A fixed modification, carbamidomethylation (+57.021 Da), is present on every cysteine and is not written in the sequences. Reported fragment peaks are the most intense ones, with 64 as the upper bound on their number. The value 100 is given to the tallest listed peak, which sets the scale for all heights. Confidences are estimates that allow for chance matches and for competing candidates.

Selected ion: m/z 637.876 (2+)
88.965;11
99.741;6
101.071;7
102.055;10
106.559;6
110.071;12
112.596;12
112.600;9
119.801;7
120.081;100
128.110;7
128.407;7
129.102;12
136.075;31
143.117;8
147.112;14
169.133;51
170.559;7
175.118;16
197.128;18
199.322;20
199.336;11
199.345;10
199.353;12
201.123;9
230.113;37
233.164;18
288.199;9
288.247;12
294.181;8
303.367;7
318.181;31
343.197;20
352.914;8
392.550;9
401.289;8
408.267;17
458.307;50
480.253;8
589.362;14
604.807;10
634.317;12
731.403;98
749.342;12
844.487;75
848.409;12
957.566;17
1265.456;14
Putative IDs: {"GLFIISADGIIR": "firm, 99%"}
Modifications: none
Chemical formula: C59H99N15O16
Calculated mass: 1273.7394 Da
Share of listed intensity explained: 46%
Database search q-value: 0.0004
Precursor neutral mass: 1273.737 Da
Order taken from the database: G1-F3, S6-D8
Annotation:
m/z 175.118: y1
m/z 288.199: y2
m/z 401.289: y3
m/z 458.307: y4
m/z 731.403: y7
m/z 844.487: y8
m/z 957.566: y9
m/z 318.181: b3
m/z 143.117: a2
m/z 201.123: internal IS
m/z 120.081: immonium F

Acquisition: Source organism: Schistosoma mansoni. Experimental condition: material: esophageal fragment of adult worm; time: adult, 45 days after mouse infection. Cleaved with trypsin. The measurements were made on Q Exactive HF.